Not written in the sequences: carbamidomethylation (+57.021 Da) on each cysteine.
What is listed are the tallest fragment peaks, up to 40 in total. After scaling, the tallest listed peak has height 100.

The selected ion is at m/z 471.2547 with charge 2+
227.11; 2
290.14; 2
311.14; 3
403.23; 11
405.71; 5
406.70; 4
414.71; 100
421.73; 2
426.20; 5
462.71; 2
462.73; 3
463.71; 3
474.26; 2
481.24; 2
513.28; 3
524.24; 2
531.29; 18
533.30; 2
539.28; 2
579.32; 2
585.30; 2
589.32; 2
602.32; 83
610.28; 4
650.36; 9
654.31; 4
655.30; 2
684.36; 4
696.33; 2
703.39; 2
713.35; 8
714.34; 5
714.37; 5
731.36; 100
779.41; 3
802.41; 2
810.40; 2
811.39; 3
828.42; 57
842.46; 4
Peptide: LPEAQLDR
ID confidence: 99%
Other possibilities: n/a
Explained intensity: 85%
Cleavages seen: 6 of 7
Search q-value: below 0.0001
Order taken from the database: D7-R8
Ions assigned:
290.14,y2
403.23,y3
531.29,y4
602.32,y5
731.36,y6
828.42,y7
414.71,y7++
539.28,b5
513.28,y4-H2O
713.35,y6-H2O
714.34,y6-NH3
811.39,y7-NH3
405.71,y7-H2O++
426.20,int(PEAQ)
654.31,int(PEAQLD)

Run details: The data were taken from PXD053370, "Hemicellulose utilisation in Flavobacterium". The sample derives from Flavobacterium sp. F52. The sample: material: whole cells; medium: minimal A medium with glucose. The digesting enzyme was trypsin. The mass spectrometer used for acquisition was Orbitrap Fusion.